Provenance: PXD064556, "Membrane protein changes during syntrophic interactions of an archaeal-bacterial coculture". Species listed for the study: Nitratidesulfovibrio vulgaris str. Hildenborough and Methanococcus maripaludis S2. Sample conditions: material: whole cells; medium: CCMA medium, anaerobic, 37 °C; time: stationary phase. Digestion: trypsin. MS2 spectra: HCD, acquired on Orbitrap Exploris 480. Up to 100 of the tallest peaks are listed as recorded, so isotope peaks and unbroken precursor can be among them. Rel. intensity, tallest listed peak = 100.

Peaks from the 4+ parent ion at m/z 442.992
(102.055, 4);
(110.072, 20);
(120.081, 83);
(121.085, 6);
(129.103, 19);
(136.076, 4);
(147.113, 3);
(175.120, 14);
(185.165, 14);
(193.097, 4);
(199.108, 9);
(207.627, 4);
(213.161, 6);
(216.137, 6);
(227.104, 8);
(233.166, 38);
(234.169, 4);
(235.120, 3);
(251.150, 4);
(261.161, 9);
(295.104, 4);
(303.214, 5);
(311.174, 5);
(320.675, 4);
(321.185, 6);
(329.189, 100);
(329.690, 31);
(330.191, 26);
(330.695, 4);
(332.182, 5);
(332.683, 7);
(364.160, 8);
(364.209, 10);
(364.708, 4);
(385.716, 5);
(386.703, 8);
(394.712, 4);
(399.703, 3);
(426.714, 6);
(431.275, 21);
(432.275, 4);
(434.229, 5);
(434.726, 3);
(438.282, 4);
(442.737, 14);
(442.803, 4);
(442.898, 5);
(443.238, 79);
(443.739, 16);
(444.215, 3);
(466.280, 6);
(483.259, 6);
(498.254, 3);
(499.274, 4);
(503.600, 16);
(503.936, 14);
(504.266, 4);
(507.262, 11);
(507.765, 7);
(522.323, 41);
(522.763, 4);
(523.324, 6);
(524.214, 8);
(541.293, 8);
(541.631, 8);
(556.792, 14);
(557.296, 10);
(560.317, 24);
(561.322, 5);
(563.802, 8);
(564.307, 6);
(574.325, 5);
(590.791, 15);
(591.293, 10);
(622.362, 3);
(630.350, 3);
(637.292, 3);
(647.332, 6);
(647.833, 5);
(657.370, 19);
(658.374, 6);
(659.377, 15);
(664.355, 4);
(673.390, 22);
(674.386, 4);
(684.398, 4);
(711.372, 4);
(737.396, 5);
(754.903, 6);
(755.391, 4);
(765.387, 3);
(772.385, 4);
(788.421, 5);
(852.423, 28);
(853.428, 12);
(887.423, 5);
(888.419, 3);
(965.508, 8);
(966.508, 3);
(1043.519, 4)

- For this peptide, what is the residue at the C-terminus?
  R, arginine.

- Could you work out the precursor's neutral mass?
  Result 1767.939 Da; calc: (m/z − 1.00728) × 4.

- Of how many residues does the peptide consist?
  It has 15 residues.

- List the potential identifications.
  {"FLSKLHGVDDPEQKR": "99%"}

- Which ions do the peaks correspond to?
  102.055,immonium E
110.072,immonium H
120.081,immonium F
121.085,immonium F isotope
175.120,y1
199.108,PE-CO internal
207.627,y3-NH3^2+
216.137,y3^2+
227.104,PE internal
233.166,a2
234.169,a2 isotope
251.150,LH internal
261.161,b2
303.214,y2
320.675,y5-NH3^2+
329.189,y5^2+
329.690,y5^2+ isotope
330.191,y5^2+ 2nd isotope
330.695,y5^2+ 3rd isotope
386.703,y6^2+
431.275,y3
432.275,y3 isotope
466.280,SKLH internal
483.259,PEQK internal
499.274,b9^2+
503.600,y13^3+
503.936,y13^3+ isotope
504.266,y13^3+ 2nd isotope
541.293,y14^3+
541.631,y14^3+ isotope
556.792,b10^2+
557.296,b10^2+ isotope
560.317,y4
561.322,y4 isotope
590.791,y10^2+
591.293,y10^2+ isotope
647.332,y11^2+
647.833,y11^2+ isotope
657.370,y5
658.374,y5 isotope
711.372,y12^2+
754.903,y13^2+
887.423,y7
888.419,y7 isotope
1043.519,y9

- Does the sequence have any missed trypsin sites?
  Uncut after K4 and K14; total 2.

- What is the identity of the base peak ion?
  m/z 329.189 represents y5^2+, namely the last 5 residues (PEQKR), charge 2+.